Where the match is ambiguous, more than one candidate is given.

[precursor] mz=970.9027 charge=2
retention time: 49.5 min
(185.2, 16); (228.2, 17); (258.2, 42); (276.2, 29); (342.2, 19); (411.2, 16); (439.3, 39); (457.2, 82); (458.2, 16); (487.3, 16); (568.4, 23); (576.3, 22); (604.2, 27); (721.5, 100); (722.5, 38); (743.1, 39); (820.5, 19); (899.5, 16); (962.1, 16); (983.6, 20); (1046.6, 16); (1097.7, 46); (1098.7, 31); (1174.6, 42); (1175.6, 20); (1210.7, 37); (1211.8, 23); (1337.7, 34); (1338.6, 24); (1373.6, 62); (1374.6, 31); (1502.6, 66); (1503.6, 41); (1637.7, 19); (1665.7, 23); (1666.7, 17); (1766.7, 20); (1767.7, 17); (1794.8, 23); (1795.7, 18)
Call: (pyro)-QDDDFYSTRFDEYEK - 99%
Chemical formula: C86H113N19O33; Precursor mass error: +8.3 ppm; Intensity explained: 65%; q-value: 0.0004; Species: Trypanosoma brucei; Precursor neutral mass: 1939.791 Da
Peak identities: y2 (276.2), y3 (439.3), y4 (568.4), y9 (1174.6), y10 (1337.7), y11^2+ (743.1), b3 (342.2), b4 (457.2), b5 (604.2), b11 (1373.6), b12 (1502.6), b13 (1665.7), b14 (1794.8), y2-H2O (258.2), a5 (576.3), a13 (1637.7), a14 (1766.7), p-H2O^2+ (962.1), b4 M+1 (458.2), y9 M+1 (1175.6), y10 M+1 (1338.6), b11 M+1 (1374.6), b12 M+1 (1503.6), b13 M+1 (1666.7), b14 M+1 (1795.7)

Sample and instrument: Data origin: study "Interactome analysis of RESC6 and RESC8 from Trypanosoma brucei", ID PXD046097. Sample: Trypanosoma brucei. Sample details: strain: procyclic form 29-13; material: mitochondrial extract; extract: streptavidin pulldown of biotinylated proteins; genotype: RESC8-TurboID, RESC14 RNAi. The peptides result from digestion with trypsin. The mass spectrometer used was Orbitrap Fusion Lumos, with HCD as the fragmentation method. Fragment masses are of low resolution, good to about 0.5 m/z.